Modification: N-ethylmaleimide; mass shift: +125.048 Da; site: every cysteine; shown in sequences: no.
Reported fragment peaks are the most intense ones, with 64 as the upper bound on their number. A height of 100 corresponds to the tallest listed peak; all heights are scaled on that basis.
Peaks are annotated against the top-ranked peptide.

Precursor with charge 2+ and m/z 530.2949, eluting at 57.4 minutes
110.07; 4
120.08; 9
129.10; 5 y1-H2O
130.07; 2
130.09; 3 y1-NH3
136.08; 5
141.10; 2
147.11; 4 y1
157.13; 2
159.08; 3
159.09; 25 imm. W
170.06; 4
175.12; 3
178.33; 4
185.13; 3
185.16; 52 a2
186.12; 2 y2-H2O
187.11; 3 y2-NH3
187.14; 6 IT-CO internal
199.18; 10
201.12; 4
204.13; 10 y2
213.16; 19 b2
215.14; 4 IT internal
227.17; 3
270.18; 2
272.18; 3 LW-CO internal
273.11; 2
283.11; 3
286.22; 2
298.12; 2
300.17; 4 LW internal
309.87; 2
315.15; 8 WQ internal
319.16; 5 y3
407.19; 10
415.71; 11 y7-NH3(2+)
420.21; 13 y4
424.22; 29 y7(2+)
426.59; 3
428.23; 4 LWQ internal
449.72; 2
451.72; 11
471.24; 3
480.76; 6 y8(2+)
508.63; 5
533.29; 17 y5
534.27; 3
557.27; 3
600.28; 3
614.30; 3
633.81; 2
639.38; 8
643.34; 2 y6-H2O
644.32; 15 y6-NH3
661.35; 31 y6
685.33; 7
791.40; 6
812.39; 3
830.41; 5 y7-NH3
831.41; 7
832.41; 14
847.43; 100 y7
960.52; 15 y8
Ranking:
1) VLWQITDGK | high, 99%
Calculated monoisotopic mass: 1058.5760 Da
Error: -0.8 ppm
Matched intensity: 71%
Observed mass: 1058.575 Da

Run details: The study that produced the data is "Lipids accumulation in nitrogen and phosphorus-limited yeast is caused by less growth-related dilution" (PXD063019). Species listed for the study: Yarrowia lipolytica and Rhodotorula toruloides. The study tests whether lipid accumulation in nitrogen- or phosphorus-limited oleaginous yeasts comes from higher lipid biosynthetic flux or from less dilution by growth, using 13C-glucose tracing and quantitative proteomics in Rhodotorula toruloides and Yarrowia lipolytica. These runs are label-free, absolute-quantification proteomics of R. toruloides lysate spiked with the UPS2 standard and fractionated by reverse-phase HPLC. Proteolysis: trypsin. Precursor fragmentation: HCD.